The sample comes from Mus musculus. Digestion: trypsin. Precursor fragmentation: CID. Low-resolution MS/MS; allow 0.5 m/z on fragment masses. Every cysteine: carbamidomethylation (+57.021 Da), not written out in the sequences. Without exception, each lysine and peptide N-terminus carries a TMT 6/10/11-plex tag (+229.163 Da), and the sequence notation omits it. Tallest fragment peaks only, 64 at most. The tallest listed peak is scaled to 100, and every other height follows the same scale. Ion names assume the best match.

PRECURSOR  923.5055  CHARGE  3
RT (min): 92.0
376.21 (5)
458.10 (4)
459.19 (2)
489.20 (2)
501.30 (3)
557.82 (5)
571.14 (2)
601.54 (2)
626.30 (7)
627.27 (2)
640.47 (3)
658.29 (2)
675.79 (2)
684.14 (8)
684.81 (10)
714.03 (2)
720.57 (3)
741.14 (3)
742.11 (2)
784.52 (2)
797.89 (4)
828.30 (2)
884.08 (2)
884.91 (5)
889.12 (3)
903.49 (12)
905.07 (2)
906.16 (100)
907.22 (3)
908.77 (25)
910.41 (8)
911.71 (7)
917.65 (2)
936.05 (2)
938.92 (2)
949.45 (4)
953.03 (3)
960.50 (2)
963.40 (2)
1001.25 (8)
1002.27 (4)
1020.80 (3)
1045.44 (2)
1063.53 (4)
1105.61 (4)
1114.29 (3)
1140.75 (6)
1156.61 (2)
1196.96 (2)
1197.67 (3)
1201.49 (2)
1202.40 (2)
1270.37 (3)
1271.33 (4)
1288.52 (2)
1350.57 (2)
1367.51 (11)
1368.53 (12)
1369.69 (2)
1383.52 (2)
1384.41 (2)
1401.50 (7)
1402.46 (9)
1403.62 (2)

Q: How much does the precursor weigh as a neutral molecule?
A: 2767.495 Da, where the mass equals 3 times (m/z − 1.00728).

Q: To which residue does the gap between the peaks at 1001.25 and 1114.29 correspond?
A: A residue mass of 113.08, that of leucine or isoleucine (L/I), matches the observed gap of 113.04.

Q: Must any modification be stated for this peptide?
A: Negative.

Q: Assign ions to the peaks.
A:
  376.21 y1
  458.10 b2
  489.20 y2
  571.14 b3
  626.30 y3
  627.27 y3 iso1
  684.81 y10^2
  910.41 y6
  1001.25 b7
  1002.27 b7 iso1
  1114.29 b8
  1196.96 b20^2
  1201.49 b9
  1202.40 b9 iso1
  1288.52 b10
  1367.51 y10
  1401.50 b11

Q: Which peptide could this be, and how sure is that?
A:
  LDLSNNDISSLPCSLGNLHLK (prob. 0.99)

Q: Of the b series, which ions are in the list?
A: b2, b3, b7, b8, b9, b10, b11 and b20.